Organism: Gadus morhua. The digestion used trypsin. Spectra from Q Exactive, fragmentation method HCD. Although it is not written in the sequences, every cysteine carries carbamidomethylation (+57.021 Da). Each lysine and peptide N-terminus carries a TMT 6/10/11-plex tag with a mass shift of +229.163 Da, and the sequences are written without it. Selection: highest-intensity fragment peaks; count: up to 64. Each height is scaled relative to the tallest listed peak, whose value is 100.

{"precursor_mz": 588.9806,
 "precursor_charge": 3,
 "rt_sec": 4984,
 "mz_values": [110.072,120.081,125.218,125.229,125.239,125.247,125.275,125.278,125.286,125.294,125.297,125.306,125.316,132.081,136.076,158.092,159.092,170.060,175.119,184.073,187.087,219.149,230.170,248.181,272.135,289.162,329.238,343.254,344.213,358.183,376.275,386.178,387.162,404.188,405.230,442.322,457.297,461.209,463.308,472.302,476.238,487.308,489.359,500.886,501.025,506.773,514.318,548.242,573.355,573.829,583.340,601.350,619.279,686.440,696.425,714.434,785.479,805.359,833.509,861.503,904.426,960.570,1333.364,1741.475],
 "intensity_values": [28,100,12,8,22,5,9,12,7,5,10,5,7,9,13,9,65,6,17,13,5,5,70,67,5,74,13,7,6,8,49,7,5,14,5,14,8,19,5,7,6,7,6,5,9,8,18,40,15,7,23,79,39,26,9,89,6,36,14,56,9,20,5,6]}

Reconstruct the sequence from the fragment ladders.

The neutral mass of the precursor (m/z 588.9806, 3+) is 1763.920 Da.

Series: y; read from: C-terminus; start: water plus a proton (19.018):
y1 175.119: +156.101 = R
y(n) 289.162: +114.043 = maybe N, or G + G
y(n) 404.188: +115.026 = maybe D
y(n) 461.209: +57.021 = G
y(n) 548.242: +87.033 = S
y(n) 619.279: +71.037 = A
y(n) 805.359: +186.080 = W
y(n) 904.426: +99.067 = V
Beyond the last y ion, up to the whole peptide (MH+): 860.50 = a gap, left open

From a start of one proton (1.007), the b ions read from the N-terminal end:
b(n) 344.213: +343.206 = maybe N, or G + G, after taking off the terminal +229.16
b(n) 457.297: +113.084 = L/I
b(n) 514.318: +57.021 = G
b(n) 601.350: +87.032 = S
b(n) 714.434: +113.084 = L/I
b(n) 861.503: +147.069 = F
b(n) 960.570: +99.067 = V

Combined: (343.206 Da)LGSLFVWASG(115.026 Da)(114.043 Da)R. These steps give only the mass of each gap. I and L are not distinguished.

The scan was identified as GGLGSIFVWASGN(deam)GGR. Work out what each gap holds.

(tmt)-GG weighs 343.206, for the gap of 343.206.
N(deam) weighs 115.027, for the gap of 115.026.
GG weighs 114.043, for the gap of 114.043.
Peptide mass: 1763.916 Da (calculated).

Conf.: very strong
Peak annotations:
- 120.08: imm(F)
- 158.09: y1-NH3
- 159.09: imm(W)
- 175.12: y1
- 230.17: intact tag
- 272.14: y3-NH3
- 289.16: y3
- 344.21: b2
- 386.18: y4-H2O
- 387.16: y4-NH3
- 404.19: y4
- 457.30: b3
- 461.21: y5
- 514.32: b4
- 548.24: y6
- 573.36: a5
- 583.34: b5-H2O
- 601.35: b5
- 619.28: y7
- 686.44: a6
- 696.43: b6-H2O
- 714.43: b6
- 805.36: y8
- 833.51: a7
- 861.50: b7
- 904.43: y9
- 960.57: b8